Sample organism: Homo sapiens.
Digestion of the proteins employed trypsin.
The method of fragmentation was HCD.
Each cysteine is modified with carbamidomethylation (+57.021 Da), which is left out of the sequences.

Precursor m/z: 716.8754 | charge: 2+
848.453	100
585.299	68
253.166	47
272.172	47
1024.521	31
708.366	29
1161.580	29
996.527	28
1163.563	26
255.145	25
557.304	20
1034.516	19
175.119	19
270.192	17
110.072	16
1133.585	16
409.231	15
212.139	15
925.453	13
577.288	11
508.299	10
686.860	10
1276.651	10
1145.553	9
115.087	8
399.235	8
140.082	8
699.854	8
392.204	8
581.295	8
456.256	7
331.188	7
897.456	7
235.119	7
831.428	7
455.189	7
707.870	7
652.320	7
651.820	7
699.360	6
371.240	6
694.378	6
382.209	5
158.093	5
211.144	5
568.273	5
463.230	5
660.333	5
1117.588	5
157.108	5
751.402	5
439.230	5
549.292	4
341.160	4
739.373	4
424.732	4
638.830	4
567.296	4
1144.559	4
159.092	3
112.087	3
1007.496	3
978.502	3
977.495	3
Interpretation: LREGEPGWVHPR, almost certain, 99%
Molecular formula: C64H97N21O17 | Calculated monoisotopic mass: 1431.7371 Da | Precursor error: -0.6 ppm | Explained intensity: 88% | Protein match: Galactosylgalactosylxylosylprotein 3-beta-glucuronosyltransferase 3 (B3GAT3, O94766) | Location: 145-156 | Protein's organism: Homo sapiens | Observed mass: 1431.736 Da
Peak annotations:
175.12  y1
272.17  y2
409.23  y3
508.30  y4
694.38  y5
751.40  y6
848.45  y7
424.73  y7²⁺
977.50  y8
1034.52  y9
1163.56  y10
660.33  y11²⁺
270.19  b2
399.24  b3
456.26  b4
585.30  b5
739.37  b7
925.45  b8
463.23  b8²⁺
1024.52  b9
1161.58  b10
581.30  b10²⁺
157.11  y1-H2O
158.09  y1-NH3
255.15  y2-NH3
392.20  y3-NH3
831.43  y7-NH3
1145.55  y10-H2O
651.82  y11-NH3²⁺
253.17  b2-NH3
382.21  b3-NH3
439.23  b4-NH3
568.27  b5-NH3
1007.50  b9-NH3
1144.56  b10-NH3
371.24  a3
557.30  a5
897.46  a8
996.53  a9
1133.59  a10
707.87  precursor-H2O²⁺
708.37  precursor-NH3²⁺
235.12  int HP
341.16  int PGW
577.29  int PGWVH
110.07  immonium H
112.09  immonium R-NH3
159.09  immonium W
652.32  y11-NH3²⁺ iso1
978.50  y8 iso1